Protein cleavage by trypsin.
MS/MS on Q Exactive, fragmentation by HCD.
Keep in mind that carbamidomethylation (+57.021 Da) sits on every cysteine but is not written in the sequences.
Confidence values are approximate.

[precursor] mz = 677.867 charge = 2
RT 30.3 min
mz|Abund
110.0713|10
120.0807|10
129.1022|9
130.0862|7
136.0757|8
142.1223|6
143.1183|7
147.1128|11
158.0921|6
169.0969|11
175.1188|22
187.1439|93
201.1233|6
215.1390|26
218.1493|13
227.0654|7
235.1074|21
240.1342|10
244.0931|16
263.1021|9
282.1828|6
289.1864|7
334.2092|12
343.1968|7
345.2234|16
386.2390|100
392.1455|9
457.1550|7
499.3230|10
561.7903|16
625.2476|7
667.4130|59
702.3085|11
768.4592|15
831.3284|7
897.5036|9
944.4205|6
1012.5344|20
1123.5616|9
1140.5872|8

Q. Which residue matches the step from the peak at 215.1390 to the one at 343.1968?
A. With a residue mass of 128.0586, glutamine (Q) matches the gap of 128.0578.

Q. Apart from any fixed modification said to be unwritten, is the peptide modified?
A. No.

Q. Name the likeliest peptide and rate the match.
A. TLQDETPALPAAK, probability 0.99

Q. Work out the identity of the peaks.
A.
129.1022  y1-18
130.0862  y1-17
147.1128  y1
169.0969  internal PA
187.1439  a2
201.1233  y2-17
215.1390  b2
218.1493  y2
240.1342  internal PAA
244.0931  internal QD
282.1828  internal PAL
289.1864  y3
334.2092  y7^2
343.1968  b3
386.2390  y4
499.3230  y5
561.7903  y11-18^2
667.4130  y7
768.4592  y8
897.5036  y9
1012.5344  y10
1123.5616  y11-17
1140.5872  y11

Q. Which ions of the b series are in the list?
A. b2 and b3.

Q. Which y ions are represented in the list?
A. y1, y2, y3, y4, y5, y7, y8, y9, y10 and y11.